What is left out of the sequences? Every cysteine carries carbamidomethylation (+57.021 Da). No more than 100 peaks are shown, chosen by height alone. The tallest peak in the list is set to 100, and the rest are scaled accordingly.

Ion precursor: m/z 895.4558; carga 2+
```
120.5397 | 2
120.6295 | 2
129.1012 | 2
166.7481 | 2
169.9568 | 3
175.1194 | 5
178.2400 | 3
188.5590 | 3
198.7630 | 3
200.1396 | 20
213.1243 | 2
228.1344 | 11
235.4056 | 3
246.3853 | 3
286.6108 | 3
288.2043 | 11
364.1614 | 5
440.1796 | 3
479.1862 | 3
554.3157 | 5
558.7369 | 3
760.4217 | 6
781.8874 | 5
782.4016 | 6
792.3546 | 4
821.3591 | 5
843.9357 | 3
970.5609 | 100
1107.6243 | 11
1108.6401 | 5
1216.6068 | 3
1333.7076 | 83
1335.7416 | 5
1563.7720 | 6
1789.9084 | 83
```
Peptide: NINDPEHPLTLEELR
Match probability: 99%
Other candidates: none found
Mods: none; Formula: C77H124N22O27; Bond coverage: 7 of 14
Annotation:
175.1194: y1+
200.1396: a2+
228.1344: b2+
288.2043: y2+
364.1614: internal-PEH
440.1796: b4-NH3+
479.1862: internal-DPEH
554.3157: y9++
760.4217: y6+
781.8874: y13++
970.5609: y8+
1107.6243: y9+
1333.7076: y11+
1789.9084: prec+

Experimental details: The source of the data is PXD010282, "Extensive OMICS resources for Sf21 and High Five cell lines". The study's record names Spodoptera frugiperda and Trichoplusia ni. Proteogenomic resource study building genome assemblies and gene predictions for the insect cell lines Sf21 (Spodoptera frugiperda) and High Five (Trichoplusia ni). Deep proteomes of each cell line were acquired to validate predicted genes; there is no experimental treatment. Sample details: strain: High Five; material: cells; extract: tryptic peptides, high pH reversed-phase prefractionated; method: MaxQuant Andromeda peak list, HCD FTMS. Cleavage enzyme: trypsin. These are deconvoluted peaks, so an ion of higher charge, the precursor included, can appear at its 1+ m/z.